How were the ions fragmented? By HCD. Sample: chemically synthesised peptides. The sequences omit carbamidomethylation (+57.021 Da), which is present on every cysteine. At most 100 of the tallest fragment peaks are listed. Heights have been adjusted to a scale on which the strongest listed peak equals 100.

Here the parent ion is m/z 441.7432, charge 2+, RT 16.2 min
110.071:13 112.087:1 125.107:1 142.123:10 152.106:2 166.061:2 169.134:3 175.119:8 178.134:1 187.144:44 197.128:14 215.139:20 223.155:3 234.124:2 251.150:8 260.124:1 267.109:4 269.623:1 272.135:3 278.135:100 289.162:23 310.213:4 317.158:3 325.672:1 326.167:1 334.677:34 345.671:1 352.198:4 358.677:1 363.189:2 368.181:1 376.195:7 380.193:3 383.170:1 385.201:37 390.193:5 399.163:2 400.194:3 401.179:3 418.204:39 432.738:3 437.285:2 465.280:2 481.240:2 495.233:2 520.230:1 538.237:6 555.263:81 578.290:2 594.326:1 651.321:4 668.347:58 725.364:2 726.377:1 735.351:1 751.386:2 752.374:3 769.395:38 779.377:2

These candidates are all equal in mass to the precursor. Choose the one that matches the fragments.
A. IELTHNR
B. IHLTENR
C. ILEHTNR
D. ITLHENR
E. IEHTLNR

Choice D (ITLHENR). Number of matched b and y ions: 5 for A, 8 for B, 5 for C, 12 for D and 7 for E.

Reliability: 0.99
Peaks accounted for: 110.071 H immonium, 112.087 R-NH3 immonium, 175.119 y1, 187.144 a2, 197.128 b2-H2O, 215.139 b2, 223.155 int(LH-CO), 251.150 int(LH), 267.109 int(HE), 269.623 y4-NH3²⁺, 272.135 y2-NH3, 278.135 y4²⁺, 289.162 y2, 310.213 b3-H2O, 325.672 y5-H2O²⁺, 326.167 y5-NH3²⁺, 334.677 y5²⁺, 352.198 int(TLH), 376.195 y6-H2O²⁺, 380.193 int(LHE), 385.201 y6²⁺, 400.194 y3-H2O, 401.179 y3-NH3, 418.204 y3, 432.738 parent-H2O²⁺, 437.285 a4, 465.280 b4, 481.240 int(TLHE), 538.237 y4-NH3, 555.263 y4, 594.326 b5, 651.321 y5-NH3, 668.347 y5, 751.386 y6-H2O, 752.374 y6-NH3, 769.395 y6